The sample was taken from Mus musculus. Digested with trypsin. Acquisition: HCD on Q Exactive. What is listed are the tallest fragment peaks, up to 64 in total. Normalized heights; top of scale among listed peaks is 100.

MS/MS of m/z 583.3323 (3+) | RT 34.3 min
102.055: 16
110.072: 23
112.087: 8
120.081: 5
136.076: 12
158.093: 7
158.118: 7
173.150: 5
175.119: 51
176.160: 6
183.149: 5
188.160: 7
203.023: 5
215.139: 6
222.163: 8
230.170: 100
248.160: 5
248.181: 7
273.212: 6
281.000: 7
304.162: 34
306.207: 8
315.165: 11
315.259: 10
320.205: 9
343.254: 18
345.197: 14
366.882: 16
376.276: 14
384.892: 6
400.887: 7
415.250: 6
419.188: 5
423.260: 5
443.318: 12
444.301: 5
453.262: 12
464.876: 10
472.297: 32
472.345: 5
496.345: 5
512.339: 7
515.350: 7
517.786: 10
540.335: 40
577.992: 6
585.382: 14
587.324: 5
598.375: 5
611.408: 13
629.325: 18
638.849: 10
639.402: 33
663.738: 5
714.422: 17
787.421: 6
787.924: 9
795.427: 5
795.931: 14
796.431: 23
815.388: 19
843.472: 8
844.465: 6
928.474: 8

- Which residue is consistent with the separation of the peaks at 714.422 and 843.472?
  The spacing of 129.050 matches glutamate (E), whose residue mass is 129.043.

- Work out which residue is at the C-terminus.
  That is arginine (R).

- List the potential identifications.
  (+229.16)-LELEENQMK(+229.16)R (98%)

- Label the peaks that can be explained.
  175.12 (y1+) | 453.26 (y5++) | 517.79 (y6++) | 638.85 (y8++) | 343.25 (b1+) | 472.30 (b2+) | 585.38 (b3+) | 714.42 (b4+) | 843.47 (b5+) | 158.09 (y1-NH3+) | 515.35 (y2-NH3+) | 315.26 (a1+) | 444.30 (a2+) | 102.06 (imm E) | 112.09 (imm R-NH3) | 230.17 (whole tag)

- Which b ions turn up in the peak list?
  b1, b2, b3, b4 and b5.